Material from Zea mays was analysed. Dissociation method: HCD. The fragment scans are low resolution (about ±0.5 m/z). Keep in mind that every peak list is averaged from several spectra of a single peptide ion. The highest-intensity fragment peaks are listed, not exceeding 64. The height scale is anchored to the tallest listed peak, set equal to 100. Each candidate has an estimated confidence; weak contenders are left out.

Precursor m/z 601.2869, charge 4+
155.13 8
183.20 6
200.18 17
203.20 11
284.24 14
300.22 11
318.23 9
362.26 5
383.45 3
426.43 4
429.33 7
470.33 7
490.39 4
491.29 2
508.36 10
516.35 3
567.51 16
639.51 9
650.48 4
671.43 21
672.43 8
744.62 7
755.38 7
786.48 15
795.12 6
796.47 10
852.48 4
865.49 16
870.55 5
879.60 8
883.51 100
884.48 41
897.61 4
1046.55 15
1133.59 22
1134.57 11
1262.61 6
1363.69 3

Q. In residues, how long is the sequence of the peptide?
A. 21 residues in total.

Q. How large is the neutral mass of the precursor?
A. A neutral mass of 2401.118 Da follows from (m/z − 1.00728) × 4.

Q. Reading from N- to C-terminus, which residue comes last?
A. The residue is lysine (K).

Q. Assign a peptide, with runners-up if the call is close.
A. LQNLPTETAATESYPDYHSHK (prob. 99%)

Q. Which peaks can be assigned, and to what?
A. 883.51: y7, 884.48: y7 iso1, 1133.59: y9, 671.43: y5, 865.49: y7-H2O, 567.51: y9²⁺, 786.48: y6, 1046.55: y8, 284.24: y2, 1134.57: y9 iso1, 796.47: b7, 508.36: y4, 639.51: a6, 879.60: b8-H2O, 672.43: y5 iso1, 744.62: y13-H2O²⁺, 795.12: y14-H2O²⁺, 1262.61: y10, 897.61: b8, 490.39: y4-H2O, 650.48: b6-NH3, 1363.69: y11

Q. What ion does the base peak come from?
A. The peak at m/z 883.51 is y7: the last 7 residues (PDYHSHK), charge 1+.